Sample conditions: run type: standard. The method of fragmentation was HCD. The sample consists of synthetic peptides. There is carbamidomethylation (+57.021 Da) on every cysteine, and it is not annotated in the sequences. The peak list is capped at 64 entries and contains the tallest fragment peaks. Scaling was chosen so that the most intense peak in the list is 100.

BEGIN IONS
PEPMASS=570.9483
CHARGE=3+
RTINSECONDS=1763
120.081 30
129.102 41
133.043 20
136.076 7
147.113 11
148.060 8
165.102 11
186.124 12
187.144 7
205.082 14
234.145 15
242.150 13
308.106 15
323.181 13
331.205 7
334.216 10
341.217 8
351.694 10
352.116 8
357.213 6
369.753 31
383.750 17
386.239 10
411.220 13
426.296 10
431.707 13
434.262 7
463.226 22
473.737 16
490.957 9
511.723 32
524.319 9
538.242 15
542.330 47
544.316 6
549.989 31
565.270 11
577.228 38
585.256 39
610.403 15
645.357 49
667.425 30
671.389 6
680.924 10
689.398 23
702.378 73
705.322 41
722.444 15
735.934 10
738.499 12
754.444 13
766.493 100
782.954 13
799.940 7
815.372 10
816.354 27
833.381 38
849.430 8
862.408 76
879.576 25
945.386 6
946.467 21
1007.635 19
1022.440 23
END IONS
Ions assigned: 120.08 (immonium F), 129.10 (y1-H2O), 133.04 (immonium C(cam)), 147.11 (y1), 186.12 (b2), 234.15 (y2), 323.18 (y6(2+)), 351.69 (y7(2+)), 357.21 (int. TVGV), 386.24 (b4), 431.71 (y8(2+)), 434.26 (y4), 511.72 (y9(2+)), 524.32 (b6-H2O), 542.33 (b6), 565.27 (precursor-NH3(3+)), 585.26 (y10(2+)), 645.36 (y6), 671.39 (b7-H2O), 689.40 (b7), 702.38 (y7), 849.43 (b8), 862.41 (y8), 1022.44 (y9)
Sequence: GKTVGVFCCGPNSLSK
Confidence: almost certain
Theoretical neutral mass: 1709.8229 Da | Bonds covered: 10 of 15 | Observed mass: 1709.823 Da | Order not shown by the fragments: G1-K2, T3-V4, G5-V6, P11-N12, S13-L14